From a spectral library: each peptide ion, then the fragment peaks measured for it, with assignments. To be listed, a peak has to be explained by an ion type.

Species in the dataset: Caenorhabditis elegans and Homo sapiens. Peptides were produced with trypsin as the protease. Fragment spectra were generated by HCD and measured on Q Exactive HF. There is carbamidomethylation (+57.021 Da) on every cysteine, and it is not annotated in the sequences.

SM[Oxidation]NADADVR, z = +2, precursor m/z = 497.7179
72.082 / 27 (V immonium)
87.056 / 8 (N immonium)
88.040 / 10 (D immonium)
112.087 / 7 (R-NH3 immonium)
158.093 / 9 (y1-NH3)
171.077 / 16 (b2-CH4SO)
175.119 / 47 (y1)
235.075 / 24 (b2)
274.188 / 100 (y2)
460.251 / 15 (y4)
575.281 / 20 (y5)
646.322 / 9 (y6)
743.326 / 7 (y7-NH3)
760.360 / 33 (y7)
Confidence in the match: 99%

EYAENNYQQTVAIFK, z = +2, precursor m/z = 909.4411
129.103 / 29 (y1-H2O)
130.087 / 17 (y1-NH3)
136.076 / 45 (Y immonium)
147.113 / 46 (y1)
173.092 / 10 (internal AE-CO)
185.128 / 7 (internal AI)
201.086 / 35 (internal AE)
201.124 / 8 (internal TV)
202.087 / 6 (internal AE iso1)
207.114 / 8 (internal YA-CO)
226.082 / 10 (internal EN-H2O)
229.093 / 11 (internal NN)
235.108 / 6 (internal YA)
244.093 / 12 (internal EN)
265.118 / 89 (a2)
272.161 / 7 (internal TVA)
275.102 / 23 (b2-H2O)
276.172 / 9 (y2-H2O)
292.130 / 8 (internal YQ)
293.113 / 43 (b2)
294.181 / 100 (y2)
315.129 / 11 (internal AEN)
346.140 / 33 (b3-H2O)
364.151 / 21 (b3)
392.155 / 10 (internal NNY)
400.218 / 6 (internal QTVA)
407.265 / 30 (y3)
475.188 / 10 (b4-H2O)
478.303 / 55 (y4)
577.373 / 18 (y5)
678.420 / 25 (y6)
703.273 / 9 (b6-H2O)
789.451 / 11 (y7-NH3)
806.480 / 19 (y7)
866.331 / 7 (b7-H2O)
900.928 / 15 (precursor-NH3^2+)
917.506 / 17 (y8-NH3)
934.537 / 20 (y8)
1097.599 / 19 (y9)
1454.728 / 9 (y12)
Confidence in the match: 99%